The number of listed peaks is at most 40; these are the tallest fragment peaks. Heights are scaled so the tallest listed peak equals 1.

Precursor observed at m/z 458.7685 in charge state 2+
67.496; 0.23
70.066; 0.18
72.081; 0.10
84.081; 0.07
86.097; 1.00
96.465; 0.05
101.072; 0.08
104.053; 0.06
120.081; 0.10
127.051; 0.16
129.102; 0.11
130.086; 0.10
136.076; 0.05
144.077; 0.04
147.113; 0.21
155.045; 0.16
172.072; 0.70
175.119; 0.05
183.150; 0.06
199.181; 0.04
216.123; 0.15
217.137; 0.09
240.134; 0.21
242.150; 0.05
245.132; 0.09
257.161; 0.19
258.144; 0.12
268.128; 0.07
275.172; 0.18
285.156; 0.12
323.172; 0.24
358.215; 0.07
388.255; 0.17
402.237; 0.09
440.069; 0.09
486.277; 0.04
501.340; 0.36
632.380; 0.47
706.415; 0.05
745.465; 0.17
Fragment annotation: 147.11: y1 +K; 275.17: y2 +Q; 388.26: y3 +L; 501.34: y4 +L; 632.38: y5 +M; 745.47: y6 +I; 172.07: b2 +GN; 285.16: b3 +I; 129.10: y1-H2O; 130.09: y1-NH3; 258.14: y2-NH3; 155.05: b2-NH3; 268.13: b3-NH3; 144.08: a2; 257.16: a3; 217.14: IM-CO internal; 242.15: LQ internal; 245.13: IM internal; 358.22: IML internal; 486.28: MLLQ internal; 84.08: K-NH3 immonium; 86.10: L/I immonium; 101.07: Q immonium; 104.05: M immonium
Call: GNIMLLQK
Conf.: 99%
PTMs: none; Molecular formula: C40H73N11O11S; Precursor mass error: +1.4 ppm; Intensity explained: 72%; Bond coverage: 6 of 7; Measured neutral mass: 915.522 Da; Stretches of unproven order: G1-N2

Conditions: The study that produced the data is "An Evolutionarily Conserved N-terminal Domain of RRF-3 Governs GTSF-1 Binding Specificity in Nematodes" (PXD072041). The study's record names Caenorhabditis briggsae and Pristionchus pacificus. Conditions of this sample: material: whole animals (gravid adults); genotype: wild type; treatment: IgG control (rabbit IgG); time: adult; extract: immunoprecipitation. Protease used: trypsin. MS instrument: Q Exactive Plus | fragmentation: HCD.